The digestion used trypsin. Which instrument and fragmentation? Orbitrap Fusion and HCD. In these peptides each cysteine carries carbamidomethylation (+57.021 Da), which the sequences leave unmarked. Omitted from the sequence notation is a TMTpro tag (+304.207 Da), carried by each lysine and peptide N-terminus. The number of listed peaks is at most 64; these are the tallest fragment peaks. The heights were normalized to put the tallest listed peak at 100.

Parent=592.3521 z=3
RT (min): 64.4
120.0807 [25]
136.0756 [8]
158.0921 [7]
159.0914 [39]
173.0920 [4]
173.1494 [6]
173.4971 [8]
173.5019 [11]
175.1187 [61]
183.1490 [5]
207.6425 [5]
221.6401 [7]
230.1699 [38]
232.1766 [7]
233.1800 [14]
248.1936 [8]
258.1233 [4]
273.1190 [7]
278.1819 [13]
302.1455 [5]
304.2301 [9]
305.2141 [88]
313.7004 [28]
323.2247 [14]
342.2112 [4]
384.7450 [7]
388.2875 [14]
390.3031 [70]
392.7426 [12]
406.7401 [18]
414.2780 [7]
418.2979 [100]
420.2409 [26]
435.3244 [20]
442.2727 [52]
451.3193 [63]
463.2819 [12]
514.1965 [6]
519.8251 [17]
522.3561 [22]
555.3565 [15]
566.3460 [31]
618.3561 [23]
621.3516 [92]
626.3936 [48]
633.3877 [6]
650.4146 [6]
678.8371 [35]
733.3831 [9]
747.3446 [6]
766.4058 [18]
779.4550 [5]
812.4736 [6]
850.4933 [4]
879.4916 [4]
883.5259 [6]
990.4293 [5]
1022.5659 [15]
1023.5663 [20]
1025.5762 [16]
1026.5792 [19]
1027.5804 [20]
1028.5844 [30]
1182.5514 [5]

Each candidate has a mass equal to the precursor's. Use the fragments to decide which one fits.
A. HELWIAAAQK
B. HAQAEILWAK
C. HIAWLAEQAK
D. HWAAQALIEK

Which one? C, HIAWLAEQAK. Matches among the b and y ions: 4 for A, 4 for B, 14 for C and 3 for D.

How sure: 99%
Peaks accounted for: whole tag at 305.2141 | y1+ at 451.3193 | b1+ at 442.2727 | b3+ at 626.3936 | imm. W at 159.0914 | b3++ at 313.7004 | y2+ at 522.3561 | b4++ at 406.7401 | b2+ at 555.3565 | b2++ at 278.1819 | b5++ at 463.2819 | b1++ at 221.6401 | a1+ at 414.2780 | b4+ at 812.4736 | y3+ at 650.4146 | y3-NH3+ at 633.3877 | y4+ at 779.4550 | y5+ at 850.4933